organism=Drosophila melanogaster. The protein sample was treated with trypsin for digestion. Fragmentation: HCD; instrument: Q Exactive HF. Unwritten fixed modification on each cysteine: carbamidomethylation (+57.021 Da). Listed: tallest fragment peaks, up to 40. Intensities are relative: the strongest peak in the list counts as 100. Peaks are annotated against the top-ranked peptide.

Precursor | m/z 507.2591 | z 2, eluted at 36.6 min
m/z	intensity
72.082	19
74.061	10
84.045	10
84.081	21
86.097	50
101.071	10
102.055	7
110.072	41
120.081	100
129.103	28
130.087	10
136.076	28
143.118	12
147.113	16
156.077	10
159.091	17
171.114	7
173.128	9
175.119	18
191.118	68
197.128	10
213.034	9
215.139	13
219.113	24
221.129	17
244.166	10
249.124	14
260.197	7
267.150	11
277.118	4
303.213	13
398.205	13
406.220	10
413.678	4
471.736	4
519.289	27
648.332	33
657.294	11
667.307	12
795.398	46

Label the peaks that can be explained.
Imm-T 74.061, Imm-E-H2O 84.045, Imm-K-NH3 84.081, Imm-E 102.055, Imm-F 120.081, y1-H2O 129.103, y1-NH3 130.087, y1 147.113, a2 191.118, b2 219.113, internal FE-CO 249.124, internal FE 277.118, y2 303.213, y6(2+) 398.205, y7(2+) 471.736, y4 519.289, y5 648.332, y6 795.398

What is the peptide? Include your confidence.
* AFFETDRK, probability 99%

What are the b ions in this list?
b2.

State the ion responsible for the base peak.
The peak at m/z 120.081 is Imm-F: the immonium ion of phenylalanine.